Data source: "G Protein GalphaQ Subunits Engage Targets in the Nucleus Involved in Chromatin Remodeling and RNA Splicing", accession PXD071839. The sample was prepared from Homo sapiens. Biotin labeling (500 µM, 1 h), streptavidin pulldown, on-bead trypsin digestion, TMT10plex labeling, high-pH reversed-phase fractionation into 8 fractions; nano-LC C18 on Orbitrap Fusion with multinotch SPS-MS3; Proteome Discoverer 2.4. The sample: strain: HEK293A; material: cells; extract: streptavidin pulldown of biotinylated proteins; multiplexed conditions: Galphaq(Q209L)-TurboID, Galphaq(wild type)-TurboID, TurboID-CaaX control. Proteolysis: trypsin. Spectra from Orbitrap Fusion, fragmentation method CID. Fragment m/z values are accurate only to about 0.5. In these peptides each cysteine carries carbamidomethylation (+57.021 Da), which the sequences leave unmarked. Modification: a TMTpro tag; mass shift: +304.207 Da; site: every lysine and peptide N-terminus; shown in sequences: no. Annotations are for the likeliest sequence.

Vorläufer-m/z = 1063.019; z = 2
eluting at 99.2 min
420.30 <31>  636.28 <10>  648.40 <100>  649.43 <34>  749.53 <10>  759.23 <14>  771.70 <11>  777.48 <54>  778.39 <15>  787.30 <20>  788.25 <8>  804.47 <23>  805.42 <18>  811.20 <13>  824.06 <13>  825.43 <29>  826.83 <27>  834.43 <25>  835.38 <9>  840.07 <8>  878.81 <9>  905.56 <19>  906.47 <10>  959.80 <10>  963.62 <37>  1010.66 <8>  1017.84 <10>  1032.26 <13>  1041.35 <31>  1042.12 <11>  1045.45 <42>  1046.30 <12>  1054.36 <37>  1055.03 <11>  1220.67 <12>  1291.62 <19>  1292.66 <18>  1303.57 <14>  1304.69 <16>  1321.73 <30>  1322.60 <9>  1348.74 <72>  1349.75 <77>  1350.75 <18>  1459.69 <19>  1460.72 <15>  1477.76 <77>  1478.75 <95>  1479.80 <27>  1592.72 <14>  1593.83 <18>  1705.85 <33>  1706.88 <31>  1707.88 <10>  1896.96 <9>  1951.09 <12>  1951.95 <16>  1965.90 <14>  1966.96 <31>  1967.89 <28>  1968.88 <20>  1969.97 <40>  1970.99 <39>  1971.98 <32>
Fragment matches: 648.40 [b3] | 1477.76 [y13] | 1348.74 [y12] | 777.48 [b4] | 1054.36 [p-H2O(2+)] | 649.43 [b3+i] | 1705.85 [y15] | 1706.88 [y15+i] | 420.30 [b1] | 1321.73 [b9] | 834.43 [b5] | 804.47 [y7] | 1291.62 [y11] | 1459.69 [y13-H2O] | 905.56 [y8] | 1292.66 [y11+i] | 1951.95 [b15+i] | 778.39 [b4+i] | 1303.57 [b9-H2O] | 1592.72 [y14] | 1220.67 [b8] | 1951.09 [b15] | 636.28 [y5] | 906.47 [y8+i] | 749.53 [a4] | 835.38 [b5+i] | 1322.60 [b9+i]
Top candidate: DLDEGPECTPAAQYVR (confidence 0.99)
Formula: C84[13C]7H142N22[15N]2O32S
Calculated monoisotopic mass: 2124.0118 Da
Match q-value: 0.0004
Protein match: Desmocollin-3 (DSC3, Q14574)
Position in protein: 464-479
Organism: Homo sapiens